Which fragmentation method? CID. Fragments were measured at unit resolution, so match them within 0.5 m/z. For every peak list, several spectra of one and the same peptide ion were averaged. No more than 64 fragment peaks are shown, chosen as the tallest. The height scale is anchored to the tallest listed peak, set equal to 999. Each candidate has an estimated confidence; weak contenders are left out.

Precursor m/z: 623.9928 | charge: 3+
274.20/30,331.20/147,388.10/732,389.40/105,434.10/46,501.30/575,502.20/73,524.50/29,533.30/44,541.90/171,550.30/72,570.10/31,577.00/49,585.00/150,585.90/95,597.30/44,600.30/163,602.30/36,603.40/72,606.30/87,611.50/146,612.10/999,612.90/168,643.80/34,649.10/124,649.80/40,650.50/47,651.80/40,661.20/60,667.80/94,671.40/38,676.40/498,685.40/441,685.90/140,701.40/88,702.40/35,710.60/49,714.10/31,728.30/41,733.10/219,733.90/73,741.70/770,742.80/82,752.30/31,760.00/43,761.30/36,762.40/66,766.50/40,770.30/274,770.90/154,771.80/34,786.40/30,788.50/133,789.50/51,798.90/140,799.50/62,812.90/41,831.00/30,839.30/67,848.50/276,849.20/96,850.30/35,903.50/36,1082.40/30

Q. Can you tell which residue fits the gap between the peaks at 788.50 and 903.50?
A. The residue mass of aspartate (D) is 115.03, which matches the gap of 115.00.

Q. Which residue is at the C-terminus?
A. Arginine [R].

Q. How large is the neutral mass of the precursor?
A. It is 1868.957 Da, since (m/z − 1.00728) × 3 gives that value.

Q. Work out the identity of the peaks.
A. y2 (274.20); y3 (331.20); y4 (388.10); y5 (501.30); y5 isotope (502.20); b9^2+ (541.90); b4 (550.30); y6 (600.30); y12^2+ (611.50); b12-18^2+ (676.40); b12^2+ (685.40); y7 (701.40); y7 isotope (702.40); b13-18^2+ (733.10); b13^2+ (741.70); b14^2+ (770.30); y8 (788.50); y8 isotope (789.50); b15^2+ (798.90); b16^2+ (848.50); y9 (903.50); b9 (1082.40)

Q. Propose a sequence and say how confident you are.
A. HWLIVGM(ox)NDSTVLGGVR - almost certain, 99%

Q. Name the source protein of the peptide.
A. L-arabinose-binding periplasmic protein (araF, P02924), residues 221 to 237.

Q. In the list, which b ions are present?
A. b4, b9, b12, b13, b14, b15 and b16.